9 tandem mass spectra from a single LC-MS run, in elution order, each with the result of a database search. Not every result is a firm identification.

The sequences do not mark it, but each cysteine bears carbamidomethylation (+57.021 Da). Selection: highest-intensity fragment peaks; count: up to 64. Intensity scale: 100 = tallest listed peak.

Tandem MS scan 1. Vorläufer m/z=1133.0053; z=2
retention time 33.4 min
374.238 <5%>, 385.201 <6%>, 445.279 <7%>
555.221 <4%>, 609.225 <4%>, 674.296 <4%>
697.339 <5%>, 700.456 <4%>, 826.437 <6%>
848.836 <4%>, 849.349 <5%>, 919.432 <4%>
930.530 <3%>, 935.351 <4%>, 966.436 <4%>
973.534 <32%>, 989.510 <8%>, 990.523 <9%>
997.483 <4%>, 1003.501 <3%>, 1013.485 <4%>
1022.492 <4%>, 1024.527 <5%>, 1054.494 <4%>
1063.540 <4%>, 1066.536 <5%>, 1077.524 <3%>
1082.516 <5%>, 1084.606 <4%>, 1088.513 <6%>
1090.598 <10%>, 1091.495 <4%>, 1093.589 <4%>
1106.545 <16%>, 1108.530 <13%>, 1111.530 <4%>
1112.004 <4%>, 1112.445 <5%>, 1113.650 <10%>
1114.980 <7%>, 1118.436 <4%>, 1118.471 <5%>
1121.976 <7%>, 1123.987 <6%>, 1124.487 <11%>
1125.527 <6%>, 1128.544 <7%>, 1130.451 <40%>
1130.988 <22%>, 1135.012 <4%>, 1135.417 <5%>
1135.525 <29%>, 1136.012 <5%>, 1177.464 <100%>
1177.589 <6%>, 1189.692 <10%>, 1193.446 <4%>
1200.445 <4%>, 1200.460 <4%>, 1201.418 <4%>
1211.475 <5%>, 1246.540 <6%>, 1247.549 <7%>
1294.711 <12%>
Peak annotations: 1106.545 is y11, 1124.487 is parent-NH3^2+, 445.279 is y4, 1123.987 is parent-H2O^2+, 1177.589 is y12, 374.238 is y3, 555.221 is b6-H2O
Peptide matches:
1. ENGASNASDQNAAMADSSVALNK - 0.60

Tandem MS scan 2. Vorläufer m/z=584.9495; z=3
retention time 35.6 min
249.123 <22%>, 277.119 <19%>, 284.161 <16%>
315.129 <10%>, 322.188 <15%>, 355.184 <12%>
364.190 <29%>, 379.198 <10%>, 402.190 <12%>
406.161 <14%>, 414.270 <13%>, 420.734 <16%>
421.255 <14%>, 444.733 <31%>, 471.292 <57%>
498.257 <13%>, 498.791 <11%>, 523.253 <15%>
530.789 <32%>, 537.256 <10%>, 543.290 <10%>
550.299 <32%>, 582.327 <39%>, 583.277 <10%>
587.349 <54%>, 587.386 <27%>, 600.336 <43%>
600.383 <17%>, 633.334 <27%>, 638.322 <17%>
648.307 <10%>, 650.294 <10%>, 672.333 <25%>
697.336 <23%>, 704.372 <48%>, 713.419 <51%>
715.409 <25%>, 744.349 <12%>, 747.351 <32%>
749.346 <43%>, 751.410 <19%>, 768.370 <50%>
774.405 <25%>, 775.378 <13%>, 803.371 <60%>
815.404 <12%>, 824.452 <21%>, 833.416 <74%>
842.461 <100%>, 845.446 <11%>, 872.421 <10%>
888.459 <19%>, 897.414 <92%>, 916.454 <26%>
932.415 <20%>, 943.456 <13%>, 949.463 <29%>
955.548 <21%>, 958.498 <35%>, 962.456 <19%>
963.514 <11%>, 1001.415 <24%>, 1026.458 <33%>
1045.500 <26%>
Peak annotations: 943.456 is y8, 872.421 is y7, 537.256 is y9-NH3^2+, 379.198 is y6^2+
Peptide matches:
1. KGNDTFFADHTVSWK - 0.60

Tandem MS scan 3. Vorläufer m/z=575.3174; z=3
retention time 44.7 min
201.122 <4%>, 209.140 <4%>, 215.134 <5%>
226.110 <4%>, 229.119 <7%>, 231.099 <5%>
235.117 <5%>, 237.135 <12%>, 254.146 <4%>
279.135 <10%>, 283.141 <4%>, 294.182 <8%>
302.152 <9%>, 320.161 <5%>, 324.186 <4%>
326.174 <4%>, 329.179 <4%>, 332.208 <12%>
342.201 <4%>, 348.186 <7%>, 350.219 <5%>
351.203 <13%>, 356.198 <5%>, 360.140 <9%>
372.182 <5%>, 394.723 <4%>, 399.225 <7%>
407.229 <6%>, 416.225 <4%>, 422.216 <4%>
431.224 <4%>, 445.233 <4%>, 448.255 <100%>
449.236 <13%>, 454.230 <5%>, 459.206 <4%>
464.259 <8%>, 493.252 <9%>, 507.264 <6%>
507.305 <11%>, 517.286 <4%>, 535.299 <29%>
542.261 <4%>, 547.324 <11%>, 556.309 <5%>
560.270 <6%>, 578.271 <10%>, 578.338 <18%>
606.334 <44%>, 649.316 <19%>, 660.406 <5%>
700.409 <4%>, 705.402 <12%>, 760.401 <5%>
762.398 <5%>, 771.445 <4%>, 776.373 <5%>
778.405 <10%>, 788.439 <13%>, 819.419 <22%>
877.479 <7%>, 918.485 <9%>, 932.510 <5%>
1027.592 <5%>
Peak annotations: 448.255 is y4, 606.334 is b7, 535.299 is b6, 578.338 is a7, 351.203 is y3, 788.439 is b9-H2O, 705.402 is b8, 237.135 is b2, 332.208 is b3-H2O, 507.305 is a6, 547.324 is y5, 302.152 is PGF internal, 360.140 is TEE internal, 918.485 is y8, 294.182 is y2, 464.259 is b5, 231.099 is TE internal, 350.219 is b3, 660.406 is y6, 431.224 is y4-NH3, 517.286 is b6-H2O, 209.140 is a2, 394.723 is b9-H2O^2+, 201.122 is VT internal, 459.206 is VTEE internal, 771.445 is y7-H2O, 342.201 is EIV internal
Peptide matches:
1. HVIGGAAVTEEIVPGFK - 0.99

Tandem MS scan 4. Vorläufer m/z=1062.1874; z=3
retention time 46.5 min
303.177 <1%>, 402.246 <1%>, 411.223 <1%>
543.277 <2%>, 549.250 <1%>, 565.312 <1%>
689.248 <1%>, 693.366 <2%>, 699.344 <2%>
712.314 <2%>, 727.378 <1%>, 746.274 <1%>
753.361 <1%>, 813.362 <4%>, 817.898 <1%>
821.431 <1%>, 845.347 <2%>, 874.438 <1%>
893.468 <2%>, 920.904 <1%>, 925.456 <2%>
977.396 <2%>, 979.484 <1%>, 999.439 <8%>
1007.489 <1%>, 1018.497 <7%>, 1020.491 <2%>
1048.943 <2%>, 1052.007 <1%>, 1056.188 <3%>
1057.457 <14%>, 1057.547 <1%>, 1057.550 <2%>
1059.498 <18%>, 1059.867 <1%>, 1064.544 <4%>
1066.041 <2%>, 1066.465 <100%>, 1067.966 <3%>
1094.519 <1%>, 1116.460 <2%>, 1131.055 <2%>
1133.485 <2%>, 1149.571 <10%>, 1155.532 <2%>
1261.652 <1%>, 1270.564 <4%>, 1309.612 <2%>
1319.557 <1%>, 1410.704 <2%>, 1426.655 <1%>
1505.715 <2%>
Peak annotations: 1149.571 is b10, 1018.497 is y17^2+, 1056.188 is parent-H2O^3+, 1131.055 is y19^2+, 693.366 is y5, 699.344 is b6, 1309.612 is y11, 821.431 is y6, 402.246 is y3, 565.312 is y4, 303.177 is y2, 1094.519 is y9, 1007.489 is y8, 411.223 is y6^2+
Peptide matches:
1. TPFPQQPQPQPPQYLQSQSDAQQYVQR - 0.90

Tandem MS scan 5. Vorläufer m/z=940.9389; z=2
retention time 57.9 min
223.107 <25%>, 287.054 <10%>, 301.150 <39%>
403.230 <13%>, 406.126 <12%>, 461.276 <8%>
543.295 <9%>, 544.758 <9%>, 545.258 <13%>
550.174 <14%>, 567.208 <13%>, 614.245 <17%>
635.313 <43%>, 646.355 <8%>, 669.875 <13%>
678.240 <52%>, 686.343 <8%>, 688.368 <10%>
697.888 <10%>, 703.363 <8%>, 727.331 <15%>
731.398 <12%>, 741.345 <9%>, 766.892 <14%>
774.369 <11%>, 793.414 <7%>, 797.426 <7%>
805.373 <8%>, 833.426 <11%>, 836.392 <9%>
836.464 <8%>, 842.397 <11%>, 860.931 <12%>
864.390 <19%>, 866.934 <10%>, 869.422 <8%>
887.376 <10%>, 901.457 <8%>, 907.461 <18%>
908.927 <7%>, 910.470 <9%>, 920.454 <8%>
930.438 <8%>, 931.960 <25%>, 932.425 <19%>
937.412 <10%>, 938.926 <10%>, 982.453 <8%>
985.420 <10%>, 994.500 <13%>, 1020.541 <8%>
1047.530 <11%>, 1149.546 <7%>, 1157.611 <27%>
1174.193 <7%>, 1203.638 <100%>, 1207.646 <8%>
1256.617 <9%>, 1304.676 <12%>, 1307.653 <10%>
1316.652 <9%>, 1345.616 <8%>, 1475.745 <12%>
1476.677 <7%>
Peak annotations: 1203.638 is y10, 678.240 is b6, 932.425 is parent-NH3^2+, 550.174 is b5, 403.230 is y3, 406.126 is b3, 1475.745 is y13, 731.398 is y6, 686.343 is y12-NH3^2+
Peptide matches:
1. M(+15.99)EESGQPIDFNTLLDR - 0.90

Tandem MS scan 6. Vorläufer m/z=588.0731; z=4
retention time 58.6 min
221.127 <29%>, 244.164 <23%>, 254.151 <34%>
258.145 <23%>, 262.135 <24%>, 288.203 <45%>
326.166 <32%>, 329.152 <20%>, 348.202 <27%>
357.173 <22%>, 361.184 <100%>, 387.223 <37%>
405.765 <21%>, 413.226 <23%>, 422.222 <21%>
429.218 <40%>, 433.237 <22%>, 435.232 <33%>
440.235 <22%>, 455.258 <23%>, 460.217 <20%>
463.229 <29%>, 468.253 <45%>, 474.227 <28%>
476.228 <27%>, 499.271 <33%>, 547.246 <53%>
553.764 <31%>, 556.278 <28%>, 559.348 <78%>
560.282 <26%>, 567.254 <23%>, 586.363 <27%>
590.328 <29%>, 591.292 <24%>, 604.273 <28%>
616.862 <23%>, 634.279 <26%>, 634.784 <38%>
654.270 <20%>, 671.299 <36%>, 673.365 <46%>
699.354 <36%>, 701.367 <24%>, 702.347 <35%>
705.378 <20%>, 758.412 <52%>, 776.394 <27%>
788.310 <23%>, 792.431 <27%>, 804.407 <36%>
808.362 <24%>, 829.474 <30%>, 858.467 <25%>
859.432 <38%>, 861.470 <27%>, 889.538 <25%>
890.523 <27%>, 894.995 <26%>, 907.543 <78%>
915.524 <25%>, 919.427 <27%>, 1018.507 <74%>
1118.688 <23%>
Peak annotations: 907.543 is y8, 559.348 is y10^2+, 1018.507 is b9, 435.232 is b8-H2O^2+, 890.523 is y8-NH3, 889.538 is y8-H2O, 616.862 is y11^2+
Peptide matches:
1. VDPLHPDLMVDPLGILRPHSK - 0.90

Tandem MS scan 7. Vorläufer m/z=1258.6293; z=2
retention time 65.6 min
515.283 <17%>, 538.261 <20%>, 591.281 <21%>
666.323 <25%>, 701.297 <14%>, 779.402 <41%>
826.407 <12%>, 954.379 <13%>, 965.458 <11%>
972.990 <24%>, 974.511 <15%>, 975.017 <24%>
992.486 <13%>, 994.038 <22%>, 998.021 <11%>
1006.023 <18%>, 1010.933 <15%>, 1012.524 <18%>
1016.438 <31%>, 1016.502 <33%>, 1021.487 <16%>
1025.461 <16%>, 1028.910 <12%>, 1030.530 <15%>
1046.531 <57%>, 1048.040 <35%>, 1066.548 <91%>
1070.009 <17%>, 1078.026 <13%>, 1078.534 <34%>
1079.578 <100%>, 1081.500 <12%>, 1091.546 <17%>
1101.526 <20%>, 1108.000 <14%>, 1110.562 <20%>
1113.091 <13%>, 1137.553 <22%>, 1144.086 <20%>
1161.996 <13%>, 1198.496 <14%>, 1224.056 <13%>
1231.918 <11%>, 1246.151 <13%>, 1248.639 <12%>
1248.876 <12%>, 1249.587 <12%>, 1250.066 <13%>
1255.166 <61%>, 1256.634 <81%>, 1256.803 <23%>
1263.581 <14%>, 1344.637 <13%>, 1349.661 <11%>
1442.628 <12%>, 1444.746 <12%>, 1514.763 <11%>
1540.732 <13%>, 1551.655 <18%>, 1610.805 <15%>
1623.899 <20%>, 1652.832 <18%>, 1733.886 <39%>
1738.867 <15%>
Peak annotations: 779.402 is y6, 666.323 is y5, 972.990 is y17^2+, 1137.553 is y20^2+, 538.261 is y4, 1025.461 is b9, 1030.530 is y18^2+, 701.297 is b6
Peptide matches:
1. ELDVDEPLNLNEGTVVLQYEAR - 0.90

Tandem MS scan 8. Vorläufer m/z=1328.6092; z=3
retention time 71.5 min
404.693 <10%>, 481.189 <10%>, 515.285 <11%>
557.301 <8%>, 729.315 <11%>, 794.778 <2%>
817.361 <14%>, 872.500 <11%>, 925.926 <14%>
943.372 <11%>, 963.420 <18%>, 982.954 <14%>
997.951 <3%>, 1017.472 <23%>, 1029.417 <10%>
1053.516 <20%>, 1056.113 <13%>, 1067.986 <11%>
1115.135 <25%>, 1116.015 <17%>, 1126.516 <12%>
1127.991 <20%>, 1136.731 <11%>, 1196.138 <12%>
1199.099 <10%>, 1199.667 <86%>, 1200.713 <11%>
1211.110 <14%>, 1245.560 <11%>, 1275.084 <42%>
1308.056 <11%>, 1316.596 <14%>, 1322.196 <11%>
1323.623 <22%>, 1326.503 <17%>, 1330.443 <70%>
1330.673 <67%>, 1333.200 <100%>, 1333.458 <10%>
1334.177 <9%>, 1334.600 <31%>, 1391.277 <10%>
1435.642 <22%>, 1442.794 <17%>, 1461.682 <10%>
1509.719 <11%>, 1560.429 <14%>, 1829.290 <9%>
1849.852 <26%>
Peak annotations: 1275.084 is b24^2+, 1334.600 is y11, 1849.852 is y17, 1017.472 is y19^2+, 1435.642 is y12, 963.420 is y7, 1116.015 is b21-H2O^2+, 1316.596 is y11-H2O, 729.315 is y5, 1067.986 is b19^2+, 1461.682 is b28^2+
Peptide matches:
1. LVETYEDKDGAWDDEIAALGGQTATGTNVFSEFYDR - 0.60

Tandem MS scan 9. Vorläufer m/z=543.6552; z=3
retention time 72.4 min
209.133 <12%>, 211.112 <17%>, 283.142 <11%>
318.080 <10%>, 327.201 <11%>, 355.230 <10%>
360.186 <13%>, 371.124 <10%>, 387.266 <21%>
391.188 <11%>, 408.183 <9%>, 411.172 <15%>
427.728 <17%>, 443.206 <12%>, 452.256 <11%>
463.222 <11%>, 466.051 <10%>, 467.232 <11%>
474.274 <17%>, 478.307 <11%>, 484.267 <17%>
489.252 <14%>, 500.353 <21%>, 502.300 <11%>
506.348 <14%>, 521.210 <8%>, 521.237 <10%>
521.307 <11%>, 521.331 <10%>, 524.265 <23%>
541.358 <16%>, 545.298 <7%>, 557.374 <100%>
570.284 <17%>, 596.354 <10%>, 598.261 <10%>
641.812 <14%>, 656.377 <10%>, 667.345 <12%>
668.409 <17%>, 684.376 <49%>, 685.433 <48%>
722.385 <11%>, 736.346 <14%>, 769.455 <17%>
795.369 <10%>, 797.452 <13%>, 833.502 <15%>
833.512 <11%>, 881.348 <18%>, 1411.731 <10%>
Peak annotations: 557.374 is y5, 685.433 is y6, 500.353 is y4, 387.266 is y3, 769.455 is a7, 668.409 is y6-NH3, 797.452 is b7, 667.345 is b6-NH3, 521.307 is b5
Peptide matches:
1. IPNPVYLFQGIVLR - 0.99

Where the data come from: The sample originates from Arabidopsis thaliana. Experimental condition: extract: IgG bead affinity purification, in-gel tryptic digest. Proteolysis: trypsin. Mass spectrometer used: maXis.